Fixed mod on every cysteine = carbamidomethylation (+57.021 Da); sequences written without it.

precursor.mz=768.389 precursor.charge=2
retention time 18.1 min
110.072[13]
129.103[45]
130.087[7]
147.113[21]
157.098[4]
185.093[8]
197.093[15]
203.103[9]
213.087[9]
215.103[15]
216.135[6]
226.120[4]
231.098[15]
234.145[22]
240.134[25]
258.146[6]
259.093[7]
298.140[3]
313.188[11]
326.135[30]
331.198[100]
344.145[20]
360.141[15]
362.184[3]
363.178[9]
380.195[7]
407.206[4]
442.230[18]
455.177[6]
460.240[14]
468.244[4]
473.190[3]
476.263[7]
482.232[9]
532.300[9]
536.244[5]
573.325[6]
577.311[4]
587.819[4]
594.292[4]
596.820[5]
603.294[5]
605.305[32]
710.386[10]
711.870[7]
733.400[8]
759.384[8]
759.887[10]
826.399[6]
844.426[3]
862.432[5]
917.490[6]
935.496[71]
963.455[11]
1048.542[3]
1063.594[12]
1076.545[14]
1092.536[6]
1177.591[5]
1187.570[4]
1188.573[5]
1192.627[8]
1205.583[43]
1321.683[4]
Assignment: (ac)-ATEEKPQHLEPSK (very high)
Explained intensity: 95%
From protein: Protein-lysine N-methyltransferase EFM4 (EFM4, A0A2H3HIR2)
Species: Gibberella zeae
Residues the ladder does not order: P6-Q7
Annotation: 331.198: y3; 935.496: y8; 129.103: y1-H2O; 1205.583: b10; 605.305: int PQHLE; 326.135: b3-H2O; 240.134: int EK-H2O; 234.145: y2; 147.113: y1; 344.145: b3; 442.230: y4-H2O; 215.103: b2; 231.098: int TE; 197.093: b2-H2O; 360.141: int TEE; 460.240: y4; 1076.545: b9; 110.072: imm. H; 1063.594: y9; 963.455: b8; 313.188: y3-H2O; 710.386: y6; 759.887: precursor-H2O^2+ iso1; 532.300: y9^2+; 363.178: int PQH; 482.232: b8^2+; 203.103: int TE-CO; 213.087: int TE-H2O; 759.384: precursor-H2O^2+; 185.093: int PS; 1192.627: y10; 476.263: int PQHL; 711.870: y12^2+; 380.195: int HLE; 259.093: int EE; 130.087: y1-NH3; 573.325: y5; 216.135: y2-H2O; 455.177: b4-H2O; 258.146: int EK; 917.490: y8-H2O; 826.399: b7; 1177.591: a10; 603.294: b10^2+; 1188.573: b10-H2O iso1; 596.820: y10^2+; 157.098: int PS-CO; 1187.570: b10-H2O; 226.120: int PQ; 594.292: b10-H2O^2+; 1321.683: y11; 587.819: y10-H2O^2+; 473.190: b4; 1048.542: a9; 362.184: int HLE-H2O

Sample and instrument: organism=Fusarium graminearum. Recorded for this sample: extract: stress granule-enriched fraction. The digestion used trypsin. Measured on Q Exactive.